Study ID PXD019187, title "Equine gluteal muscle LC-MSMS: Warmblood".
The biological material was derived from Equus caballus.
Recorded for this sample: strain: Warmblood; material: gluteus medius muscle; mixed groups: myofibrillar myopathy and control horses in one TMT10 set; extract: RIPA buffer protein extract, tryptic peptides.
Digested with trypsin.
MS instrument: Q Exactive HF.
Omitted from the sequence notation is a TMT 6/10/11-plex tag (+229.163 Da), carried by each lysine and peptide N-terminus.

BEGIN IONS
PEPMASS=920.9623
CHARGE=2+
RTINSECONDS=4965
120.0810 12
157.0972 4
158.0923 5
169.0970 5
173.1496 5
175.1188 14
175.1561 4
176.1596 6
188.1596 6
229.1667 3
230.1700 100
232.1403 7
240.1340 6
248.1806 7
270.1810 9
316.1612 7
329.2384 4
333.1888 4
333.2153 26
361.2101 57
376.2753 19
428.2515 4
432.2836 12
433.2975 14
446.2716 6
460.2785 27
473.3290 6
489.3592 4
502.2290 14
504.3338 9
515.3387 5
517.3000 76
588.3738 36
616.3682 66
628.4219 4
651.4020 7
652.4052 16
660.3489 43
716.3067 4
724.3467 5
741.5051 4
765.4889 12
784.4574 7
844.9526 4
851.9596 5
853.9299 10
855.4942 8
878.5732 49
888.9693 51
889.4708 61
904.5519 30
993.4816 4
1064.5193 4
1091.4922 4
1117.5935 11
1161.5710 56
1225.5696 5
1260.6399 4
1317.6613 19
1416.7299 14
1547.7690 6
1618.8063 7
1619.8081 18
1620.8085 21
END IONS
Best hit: MVGVPAAFDM(+15.99)MLTGR, probability 60% or MVGVPAAFDMM(+15.99)LTGR, probability 35%
Localization is not certain.
From protein: Trifunctional enzyme subunit alpha, mitochondrial (HADHA, F6TVY8)
Residues: 190-204
Taxon: Equus caballus
Observed mass: 1839.910 Da
Peak assignments (best match): Imm-F (120.0810) | y1-NH3 (158.0923) | y1 (175.1188) | whole tag (230.1700) | y2 (232.1403) | int. PAA (240.1340) | y3-NH3 (316.1612) | y3 (333.1888) | a1 (333.2153) | b1 (361.2101) | a2 (432.2836) | y4 (446.2716) | b2 (460.2785) | int. PAAFD (502.2290) | b3 (517.3000) | a4 (588.3738) | b4 (616.3682) | y6-CH4SO (660.3489) | y6 (724.3467) | b6 (784.4574) | b7 (855.4942) | prec-CH4SO 2+ (888.9693) | prec-CH4SO 2+ M+1 (889.4708) | y9-CH4SO (993.4816) | y10-CH4SO (1064.5193) | b9 (1117.5935) | y11-CH4SO (1161.5710) | y11 (1225.5696) | y12-CH4SO (1260.6399) | y13-CH4SO (1317.6613) | y14-CH4SO (1416.7299)